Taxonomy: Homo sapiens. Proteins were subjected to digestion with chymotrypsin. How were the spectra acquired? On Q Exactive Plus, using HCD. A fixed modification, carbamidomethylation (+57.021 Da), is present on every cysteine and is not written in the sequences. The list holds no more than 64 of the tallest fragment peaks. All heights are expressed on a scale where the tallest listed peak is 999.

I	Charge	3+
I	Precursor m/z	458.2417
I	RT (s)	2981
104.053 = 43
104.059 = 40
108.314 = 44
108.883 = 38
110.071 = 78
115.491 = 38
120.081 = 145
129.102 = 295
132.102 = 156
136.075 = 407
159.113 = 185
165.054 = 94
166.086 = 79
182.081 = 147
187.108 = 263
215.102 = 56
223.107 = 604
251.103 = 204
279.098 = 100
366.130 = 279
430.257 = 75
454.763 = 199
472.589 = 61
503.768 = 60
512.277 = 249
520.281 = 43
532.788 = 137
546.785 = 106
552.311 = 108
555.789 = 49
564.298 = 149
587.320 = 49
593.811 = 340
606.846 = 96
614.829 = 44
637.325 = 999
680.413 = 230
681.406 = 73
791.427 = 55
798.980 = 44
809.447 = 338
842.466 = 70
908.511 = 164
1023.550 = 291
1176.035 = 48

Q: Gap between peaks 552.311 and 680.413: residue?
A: The match is lysine (K): gap 128.102, residue mass 128.095.

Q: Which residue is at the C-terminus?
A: Tyrosine, written Y.

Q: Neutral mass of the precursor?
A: The neutral mass is 1371.703 Da, from (m/z − 1.00728) × 3.

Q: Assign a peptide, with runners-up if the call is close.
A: VSYDVQ[Deamidated]KRTIY - 0.99

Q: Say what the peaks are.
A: y1 at 182.081, y4 at 552.311, y5 at 680.413, y6 at 809.447, y7 at 908.511, y7^2+ at 454.763, y8 at 1023.550, y8^2+ at 512.277, y9^2+ at 593.811, y10^2+ at 637.325, b2 at 187.108, y6-H2O at 791.427, y8-NH3^2+ at 503.768, b10-H2O^2+ at 587.320, a2 at 159.113, internal DV at 215.102, internal SY-CO at 223.107, internal SY at 251.103, internal YD at 279.098, internal SYD at 366.130, immonium Y at 136.075

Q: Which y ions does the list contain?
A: y1, y4, y5, y6, y7, y8, y9 and y10.

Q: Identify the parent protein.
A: Transmembrane protein 106B (TMEM106B, Q9NUM4), residues 133 to 143.